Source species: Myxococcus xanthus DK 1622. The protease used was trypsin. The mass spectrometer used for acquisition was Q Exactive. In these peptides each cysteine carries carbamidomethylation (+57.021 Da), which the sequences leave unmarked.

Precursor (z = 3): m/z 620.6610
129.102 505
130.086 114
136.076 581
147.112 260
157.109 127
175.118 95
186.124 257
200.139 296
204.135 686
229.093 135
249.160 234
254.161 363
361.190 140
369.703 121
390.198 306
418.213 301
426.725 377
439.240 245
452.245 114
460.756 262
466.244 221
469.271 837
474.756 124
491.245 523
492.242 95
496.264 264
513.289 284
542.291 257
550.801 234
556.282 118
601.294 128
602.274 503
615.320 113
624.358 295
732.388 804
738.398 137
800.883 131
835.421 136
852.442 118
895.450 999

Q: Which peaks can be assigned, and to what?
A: 895.450 (y8), 732.388 (y7), 204.135 (y2), 136.076 (Y immonium), 491.245 (y5), 129.102 (y1-H2O), 602.274 (y6-NH3), 426.725 (b8²⁺), 254.161 (b2), 390.198 (y4), 418.213 (b8-NH3²⁺), 624.358 (b6), 496.264 (b5), 147.112 (y1), 186.124 (y2-H2O), 439.240 (b4), 361.190 (b7-NH3²⁺), 738.398 (b7), 835.421 (b8-NH3), 229.093 (int NN), 601.294 (y6-H2O), 474.756 (b9-NH3²⁺), 369.703 (b7²⁺), 852.442 (b8), 556.282 (b10-NH3²⁺), 130.086 (y1-NH3)

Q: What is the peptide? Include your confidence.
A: RPGQGKNNIYIQTGEGK
Estimated probability: 99%

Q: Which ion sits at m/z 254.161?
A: The identity of the m/z 254.161 peak is b2: the first 2 residues (RP), charge 1+.

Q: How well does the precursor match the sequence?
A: We calculate m/z 620.6623, so the error is -2.0 ppm.

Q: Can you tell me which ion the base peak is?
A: You are looking at y8 at m/z 895.450, which corresponds to the last 8 residues (YIQTGEGK), charge 1+.

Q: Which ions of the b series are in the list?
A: b2, b4, b5, b6, b7 and b8.